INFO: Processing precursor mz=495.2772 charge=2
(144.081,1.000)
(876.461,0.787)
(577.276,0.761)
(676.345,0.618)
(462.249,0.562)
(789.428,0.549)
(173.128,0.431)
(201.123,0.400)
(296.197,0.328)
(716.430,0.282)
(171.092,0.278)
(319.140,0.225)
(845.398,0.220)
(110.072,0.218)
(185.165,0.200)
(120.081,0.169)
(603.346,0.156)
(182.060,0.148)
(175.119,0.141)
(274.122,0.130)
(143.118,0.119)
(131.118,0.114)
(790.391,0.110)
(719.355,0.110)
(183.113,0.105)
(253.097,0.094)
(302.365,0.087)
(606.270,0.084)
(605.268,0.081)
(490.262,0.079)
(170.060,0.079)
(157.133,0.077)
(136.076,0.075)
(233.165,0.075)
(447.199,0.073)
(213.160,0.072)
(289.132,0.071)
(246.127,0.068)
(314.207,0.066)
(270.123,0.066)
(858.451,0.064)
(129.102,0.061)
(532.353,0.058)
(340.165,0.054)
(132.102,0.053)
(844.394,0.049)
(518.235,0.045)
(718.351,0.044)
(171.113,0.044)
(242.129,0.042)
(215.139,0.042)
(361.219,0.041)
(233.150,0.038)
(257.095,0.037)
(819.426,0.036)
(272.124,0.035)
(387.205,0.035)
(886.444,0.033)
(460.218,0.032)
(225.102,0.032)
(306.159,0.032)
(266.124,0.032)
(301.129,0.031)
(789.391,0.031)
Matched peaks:
175.12,y1+ +R
306.16,y2+ +M
462.25,y4+ +GV
577.28,y5+ +D
676.35,y6+ +V
789.43,y7+ +L
876.46,y8+ +S
201.12,b2+ +IS
314.21,b3+ +L
289.13,y2-NH3+
858.45,y8-H2O+
183.11,b2-H2O+
296.20,b3-H2O+
173.13,a2+
185.17,int LV-CO
213.16,int LV
272.12,int VDG
Ranked matches: {"ISLVDGVMR": 0.99}
PTMs: none
Calculated monoisotopic mass: 988.5376 Da
Backbone bonds with an ion: 7 of 8
Observed mass: 988.540 Da
Order not shown by the fragments: G6-V7

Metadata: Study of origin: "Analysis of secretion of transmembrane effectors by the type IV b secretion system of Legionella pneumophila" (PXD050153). The sample analysed here came from Legionella pneumophila. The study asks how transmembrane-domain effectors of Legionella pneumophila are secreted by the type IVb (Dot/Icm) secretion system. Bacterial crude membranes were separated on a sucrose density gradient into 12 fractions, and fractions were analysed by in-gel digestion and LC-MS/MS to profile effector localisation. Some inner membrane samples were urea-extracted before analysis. Cleavage enzyme: trypsin. Instrument: Q Exactive; fragmentation: HCD.